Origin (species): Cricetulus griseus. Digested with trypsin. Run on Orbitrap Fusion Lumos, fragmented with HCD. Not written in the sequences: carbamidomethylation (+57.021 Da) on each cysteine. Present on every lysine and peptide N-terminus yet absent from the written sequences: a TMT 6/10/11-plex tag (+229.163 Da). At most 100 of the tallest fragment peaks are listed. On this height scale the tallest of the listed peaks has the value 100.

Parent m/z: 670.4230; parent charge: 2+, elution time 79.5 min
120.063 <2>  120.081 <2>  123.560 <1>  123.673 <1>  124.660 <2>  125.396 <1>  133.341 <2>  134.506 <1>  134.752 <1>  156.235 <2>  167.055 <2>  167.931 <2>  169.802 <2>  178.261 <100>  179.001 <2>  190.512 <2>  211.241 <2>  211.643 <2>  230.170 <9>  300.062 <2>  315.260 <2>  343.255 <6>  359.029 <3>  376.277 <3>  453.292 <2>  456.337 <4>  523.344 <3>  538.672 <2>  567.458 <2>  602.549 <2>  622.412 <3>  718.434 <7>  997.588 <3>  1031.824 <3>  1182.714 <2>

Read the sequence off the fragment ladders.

From precursor m/z 670.4230 and charge 2+, the neutral mass comes to 1338.831 Da.

y series, read from the C-terminus, beginning at water plus a proton (19.018):
y1 376.277: +357.259 = K(+229.16)
y2 523.344: +147.067 = F
y3 622.412: +99.068 = V
y 997.588: +375.176 = an open gap
From the last y ion to the intact peptide (MH+): 342.25 = L/I with the terminal +229.16

b ions: N-terminus first, starting mass one proton (1.007):
b1 343.255: +342.248 = L/I with the terminal +229.16
b2 456.337: +113.082 = L/I
b4 718.434: +262.097 = a gap consistent with D + F, or M + M
From the final b ion to the full peptide (MH+, water subtracted): 603.39 = an open gap

So far the sequence reads LL<gap 262.097>VFK, with masses in place of the unread parts. Mass does not tell L from I, so L stands for either.

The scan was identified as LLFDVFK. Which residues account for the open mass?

- FD: calculated 262.095, observed 262.097
Its calculated mass is 1338.832 Da, and the precursor gives 1338.831.

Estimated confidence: very high, 98%
Annotation:
120.08: Imm-F
230.17: tag ion
315.26: a1
343.26: b1
376.28: y1
456.34: b2
523.34: y2
622.41: y3
718.43: b4
997.59: y6